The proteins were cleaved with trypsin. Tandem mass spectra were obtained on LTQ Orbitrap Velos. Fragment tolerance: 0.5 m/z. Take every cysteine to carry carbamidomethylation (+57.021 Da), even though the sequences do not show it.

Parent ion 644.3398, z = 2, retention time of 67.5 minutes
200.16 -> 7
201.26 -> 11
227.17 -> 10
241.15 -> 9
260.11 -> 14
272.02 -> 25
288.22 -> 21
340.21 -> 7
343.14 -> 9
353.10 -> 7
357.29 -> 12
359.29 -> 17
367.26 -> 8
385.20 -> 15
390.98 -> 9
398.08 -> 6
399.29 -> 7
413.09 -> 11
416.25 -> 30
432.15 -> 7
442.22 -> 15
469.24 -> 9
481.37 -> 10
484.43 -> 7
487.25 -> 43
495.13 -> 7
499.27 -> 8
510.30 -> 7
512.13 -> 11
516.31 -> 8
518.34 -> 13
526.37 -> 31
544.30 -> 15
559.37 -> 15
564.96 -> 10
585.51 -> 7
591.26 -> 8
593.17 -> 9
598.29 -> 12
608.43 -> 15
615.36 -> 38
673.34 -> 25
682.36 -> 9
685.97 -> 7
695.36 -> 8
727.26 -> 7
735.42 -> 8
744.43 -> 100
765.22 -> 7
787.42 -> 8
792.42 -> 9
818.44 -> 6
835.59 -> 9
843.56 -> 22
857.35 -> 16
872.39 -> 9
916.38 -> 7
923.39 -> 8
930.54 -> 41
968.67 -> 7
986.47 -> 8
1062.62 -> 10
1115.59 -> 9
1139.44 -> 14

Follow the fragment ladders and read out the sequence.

Precursor (2+) at m/z 644.3398: neutral mass 1286.665 Da.

y ions, from the C-terminus, starting at water plus a proton (19.018):
y2 288.22: +269.20 = possibly L/I + R
y3 416.25: +128.03 = K/Q
y4 487.25: +71.00 = A
y5 615.36: +128.11 = K/Q
y6 744.43: +129.07 = E
y7 857.35: +112.92 = L/I
y8 986.47: +129.12 = E
y9 1115.59: +129.12 = E
MH+ exceeds the last y ion by 172.08, corresponding to possibly A + T, or D + G

b series, N-terminal end first, starting from the mass of a proton (1.007):
b? 544.30: +543.29 = an open gap
b? 673.34: +129.04 = E
b? 872.39: +199.05 = possibly A + K/Q
How far from the last b ion to MH+ minus water? 397.27 = an open gap

The steps fix {172.08}EELE(K/Q)A(K/Q){269.20}, where a mass stands for residues that they leave open. Mass does not tell L from I, so L stands for either.

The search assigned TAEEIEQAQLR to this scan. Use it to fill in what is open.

172.08: TA, 172.085 by calculation
269.20: LR, 269.185 by calculation
The whole peptide comes to 1286.647 Da, against 1286.665 measured.

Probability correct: 90%
Assigned peaks:
  744.43 y6
  487.25 y4
  615.36 y5
  416.25 y3
  673.34 b6
  288.22 y2
  857.35 y7
  544.30 b5
  598.29 y5-NH3
  413.09 b4-H2O
  872.39 b8
  1115.59 y9
  469.24 y4-H2O
  516.31 a5
  986.47 y8
  399.29 y3-NH3
  968.67 y8-H2O